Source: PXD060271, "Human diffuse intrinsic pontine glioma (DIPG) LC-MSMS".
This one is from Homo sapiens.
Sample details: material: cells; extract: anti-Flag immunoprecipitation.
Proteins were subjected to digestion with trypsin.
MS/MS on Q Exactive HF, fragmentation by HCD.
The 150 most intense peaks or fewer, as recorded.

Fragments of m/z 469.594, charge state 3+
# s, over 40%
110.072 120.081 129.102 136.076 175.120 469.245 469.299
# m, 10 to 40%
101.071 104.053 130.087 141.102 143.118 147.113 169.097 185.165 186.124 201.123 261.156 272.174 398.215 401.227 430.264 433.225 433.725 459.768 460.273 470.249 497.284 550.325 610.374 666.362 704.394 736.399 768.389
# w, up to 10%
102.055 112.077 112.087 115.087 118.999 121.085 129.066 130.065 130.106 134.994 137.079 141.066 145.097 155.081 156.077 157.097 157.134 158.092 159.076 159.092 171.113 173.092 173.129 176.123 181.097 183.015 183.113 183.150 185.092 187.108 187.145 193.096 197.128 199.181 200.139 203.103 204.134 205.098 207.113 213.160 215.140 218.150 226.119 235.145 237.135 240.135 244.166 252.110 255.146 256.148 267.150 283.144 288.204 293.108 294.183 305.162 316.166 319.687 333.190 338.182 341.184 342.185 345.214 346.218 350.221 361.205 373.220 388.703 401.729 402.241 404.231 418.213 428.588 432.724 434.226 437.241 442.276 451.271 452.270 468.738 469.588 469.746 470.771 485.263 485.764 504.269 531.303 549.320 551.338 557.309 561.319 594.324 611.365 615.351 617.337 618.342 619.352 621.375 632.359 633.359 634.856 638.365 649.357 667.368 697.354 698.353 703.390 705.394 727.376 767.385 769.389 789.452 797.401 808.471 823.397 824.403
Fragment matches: 104.05 [immonium M]; 110.07 [immonium H]; 120.08 [immonium F]; 121.09 [immonium F iso1]; 129.10 [y1-18]; 130.09 [y1-17]; 130.11 [y1-18 iso1]; 136.08 [immonium Y]; 137.08 [immonium Y iso1]; 147.11 [y1]; 193.10 [a1]; 261.16 [y2]; 333.19 [internal FKG]; 350.22 [internal LVH]; 398.22 [y3]; 497.28 [y4]; 610.37 [y5]; 638.37 [a5]; 666.36 [b5]; 667.37 [b5 iso1]; 797.40 [b6]
Sequences that fit:
1) (+57.02)-YFKGLMLVHNK | possible
2) YFK(+57.02)GLMLVHNK | unlikely
Precursor neutral mass: 1405.760 Da